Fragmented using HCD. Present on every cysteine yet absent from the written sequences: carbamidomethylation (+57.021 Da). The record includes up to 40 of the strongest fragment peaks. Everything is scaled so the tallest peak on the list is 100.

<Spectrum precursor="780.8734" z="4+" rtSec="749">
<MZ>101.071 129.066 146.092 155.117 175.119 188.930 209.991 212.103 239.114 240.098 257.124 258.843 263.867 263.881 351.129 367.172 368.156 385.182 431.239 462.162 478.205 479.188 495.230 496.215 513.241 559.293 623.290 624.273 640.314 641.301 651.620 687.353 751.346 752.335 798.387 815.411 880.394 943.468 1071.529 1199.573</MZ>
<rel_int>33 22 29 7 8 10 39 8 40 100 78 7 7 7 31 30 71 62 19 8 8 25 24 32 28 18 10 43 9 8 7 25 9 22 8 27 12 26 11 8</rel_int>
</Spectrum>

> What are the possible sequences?
  QQQQQQQQQQQQQQQQQQQQQQQR | confident

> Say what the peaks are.
a1 (101.071); y1 (175.119); b2-H2O (239.114); b2-NH3 (240.098); b2 (257.124); b3-H2O (367.172); b3-NH3 (368.156); b3 (385.182); y3 (431.239); b4-H2O (495.230); b4-NH3 (496.215); b4 (513.241); y4 (559.293); b5-H2O (623.290); b5-NH3 (624.273); b5 (641.301); y5 (687.353); b6-H2O (751.346); b6-NH3 (752.335); y6-NH3 (798.387); y6 (815.411); b7-NH3 (880.394); y7 (943.468); y8 (1071.529)

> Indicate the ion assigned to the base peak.
m/z 240.098 is assigned as b2-NH3, that is, the first 2 residues (QQ), charge 1+ after loss of ammonia.